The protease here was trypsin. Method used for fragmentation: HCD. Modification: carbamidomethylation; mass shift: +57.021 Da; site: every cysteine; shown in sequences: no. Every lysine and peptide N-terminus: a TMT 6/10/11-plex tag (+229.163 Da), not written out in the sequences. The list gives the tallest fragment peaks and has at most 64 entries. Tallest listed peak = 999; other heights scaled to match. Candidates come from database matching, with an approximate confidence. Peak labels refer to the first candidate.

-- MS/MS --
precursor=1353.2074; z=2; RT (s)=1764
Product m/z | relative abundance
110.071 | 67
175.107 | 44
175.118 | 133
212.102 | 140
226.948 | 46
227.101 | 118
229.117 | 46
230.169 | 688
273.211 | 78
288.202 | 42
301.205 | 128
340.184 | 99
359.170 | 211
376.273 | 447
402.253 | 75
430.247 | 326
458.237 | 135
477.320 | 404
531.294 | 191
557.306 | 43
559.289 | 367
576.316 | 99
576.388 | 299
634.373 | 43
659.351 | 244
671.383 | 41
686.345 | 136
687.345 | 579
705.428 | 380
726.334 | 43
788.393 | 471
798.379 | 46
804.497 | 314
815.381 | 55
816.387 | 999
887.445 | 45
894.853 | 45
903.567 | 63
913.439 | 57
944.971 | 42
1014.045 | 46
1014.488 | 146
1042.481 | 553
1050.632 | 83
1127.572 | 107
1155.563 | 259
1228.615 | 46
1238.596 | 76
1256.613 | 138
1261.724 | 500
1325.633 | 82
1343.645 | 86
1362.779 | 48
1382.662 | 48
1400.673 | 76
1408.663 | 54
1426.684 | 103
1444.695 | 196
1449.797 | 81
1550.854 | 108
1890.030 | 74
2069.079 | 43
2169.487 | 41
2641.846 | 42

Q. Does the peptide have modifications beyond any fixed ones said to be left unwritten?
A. No modifications to list.

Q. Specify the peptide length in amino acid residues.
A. Length: 20 residues.

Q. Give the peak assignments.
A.
ion	m/z
y1 +K	376.273
y2 +T	477.320
y3 +V	576.388
y4 +E	705.428
y5 +V	804.497
y6 +V	903.567
y7 +F	1050.632
y9 +PN	1261.724
y10 +T	1362.779
y11 +S	1449.797
y12 +T	1550.854
y15 +PEL	1890.030
b1 +A	301.205
b2 +E	430.247
b3 +E	559.289
b4 +Q	687.345
b5 +E	816.387
b6 +P	913.439
b7 +E	1042.481
b8 +L	1155.563
b9 +T	1256.613
b10 +S	1343.645
b11 +T	1444.695
b5-H2O	798.379
b9-H2O	1238.596
b10-H2O	1325.633
b11-H2O	1426.684
a1	273.211
a2	402.253
a3	531.294
a4	659.351
a5	788.393
a7	1014.488
a8	1127.572
a9	1228.615
int. PN	212.102
int. EP	227.101
int. VE	229.117
int. PEL	340.184
int. PNF	359.170
int. PNFV	458.237
int. PNFVV	557.306
int. PNFVVE	686.345
intact tag	230.169

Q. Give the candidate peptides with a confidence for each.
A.
#1 AEEQEPELTSTPNFVVEVTK | near certain

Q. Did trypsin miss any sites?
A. No.